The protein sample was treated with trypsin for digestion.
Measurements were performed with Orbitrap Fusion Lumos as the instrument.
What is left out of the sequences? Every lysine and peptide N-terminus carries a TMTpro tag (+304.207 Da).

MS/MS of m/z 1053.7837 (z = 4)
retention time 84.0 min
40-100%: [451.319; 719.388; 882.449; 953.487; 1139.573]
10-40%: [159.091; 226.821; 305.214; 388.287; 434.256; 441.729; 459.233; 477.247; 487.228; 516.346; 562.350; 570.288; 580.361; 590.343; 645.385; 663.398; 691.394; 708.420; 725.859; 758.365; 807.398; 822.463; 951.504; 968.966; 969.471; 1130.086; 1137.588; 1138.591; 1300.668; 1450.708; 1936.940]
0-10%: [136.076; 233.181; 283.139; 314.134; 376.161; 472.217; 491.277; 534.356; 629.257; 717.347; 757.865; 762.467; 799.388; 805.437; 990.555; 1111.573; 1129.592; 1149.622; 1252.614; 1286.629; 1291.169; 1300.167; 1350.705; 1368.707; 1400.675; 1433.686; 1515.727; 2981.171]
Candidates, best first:
- EGVEYAWFNNVETKPGQGFPTDWENQEK (prob. 99%)
Mods: only the fixed ones
Formula: C173[13C]21H282N40[15N]6O58
Monoisotopic mass: 4211.1058 Da
Error: -0.0 ppm
Intensity explained: 80%
Precursor neutral mass: 4211.106 Da
Order not fixed by the main ion series: N10-V11, E12-K14, P15-G18, P20-T21
Marked peaks: 953.49 [b6], 719.39 [b4], 451.32 [y1], 882.45 [b5], 1139.57 [b7], 580.36 [y2], 159.09 [imm. W], 1138.59 [b14 2+], 822.46 [y4], 305.21 [whole tag], 1450.71 [y9], 708.42 [y3], 951.50 [y5], 1137.59 [y6], 969.47 [y14 2+ M+1], 590.34 [b3], 1130.09 [b14-NH3 2+], 725.86 [y9 2+], 1300.67 [y17 2+ M+1], 663.40 [int(ETK)], 1936.94 [y14], 562.35 [a3], 691.39 [y3-NH3], 516.35 [int(TK-H2O)], 645.39 [int(ETK-H2O)], 968.97 [y14 2+], 487.23 [int(PGQGF)], 434.26 [b1], 1286.63 [b8], 1129.59 [b14-H2O 2+], 136.08 [imm. Y], 283.14 [int(PGQ)], 762.47 [int(VETK)], 314.13 [int(PTD)], 534.36 [int(TK)], 799.39 [y10 2+], 1111.57 [a7], 717.35 [y9-NH3 2+], 1433.69 [y9-NH3], 1300.17 [y17 2+], 491.28 [b2], 805.44 [y4-NH3], 1252.61 [y7], 376.16 [int(FNN)], 1291.17 [y17-H2O 2+], 1400.68 [b9], 629.26 [int(PTDWE)]